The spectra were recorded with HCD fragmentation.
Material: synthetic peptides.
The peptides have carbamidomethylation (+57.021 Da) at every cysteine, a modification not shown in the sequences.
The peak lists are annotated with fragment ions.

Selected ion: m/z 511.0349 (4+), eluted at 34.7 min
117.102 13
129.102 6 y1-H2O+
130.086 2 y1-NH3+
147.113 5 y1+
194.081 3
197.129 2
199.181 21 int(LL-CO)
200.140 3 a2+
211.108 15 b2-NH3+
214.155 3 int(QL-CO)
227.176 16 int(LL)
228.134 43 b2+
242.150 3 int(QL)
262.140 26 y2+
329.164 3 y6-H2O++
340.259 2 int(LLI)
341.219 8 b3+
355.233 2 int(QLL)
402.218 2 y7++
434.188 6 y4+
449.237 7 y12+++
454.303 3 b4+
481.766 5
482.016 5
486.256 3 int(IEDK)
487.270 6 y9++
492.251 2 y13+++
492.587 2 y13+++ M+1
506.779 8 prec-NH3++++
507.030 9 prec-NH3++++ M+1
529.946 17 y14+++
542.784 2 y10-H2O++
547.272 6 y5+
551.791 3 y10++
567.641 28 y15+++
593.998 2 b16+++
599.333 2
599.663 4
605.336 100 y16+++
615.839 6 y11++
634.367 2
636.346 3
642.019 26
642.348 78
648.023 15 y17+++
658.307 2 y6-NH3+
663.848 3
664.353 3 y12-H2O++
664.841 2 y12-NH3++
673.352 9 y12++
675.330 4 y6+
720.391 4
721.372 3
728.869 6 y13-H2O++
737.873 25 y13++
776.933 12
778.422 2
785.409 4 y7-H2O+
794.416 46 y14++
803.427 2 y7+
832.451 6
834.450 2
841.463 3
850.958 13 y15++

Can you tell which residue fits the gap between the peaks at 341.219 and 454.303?
The peaks are 113.084 apart, matching leucine or isoleucine (L/I) with residue mass 113.084.

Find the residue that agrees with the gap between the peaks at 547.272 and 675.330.
Gap 128.058: glutamine (Q), residue mass 128.059.

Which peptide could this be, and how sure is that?
VQLLIEDKEGIKQLGDDK
Confidence in the match: 0.99

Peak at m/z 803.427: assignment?
m/z 803.427: y7+, the last 7 residues (KQLGDDK), charge 1+.

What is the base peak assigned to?
The ion observed at m/z 605.336 is y16+++. It represents the last 16 residues (LLIEDKEGIKQLGDDK), charge 3+.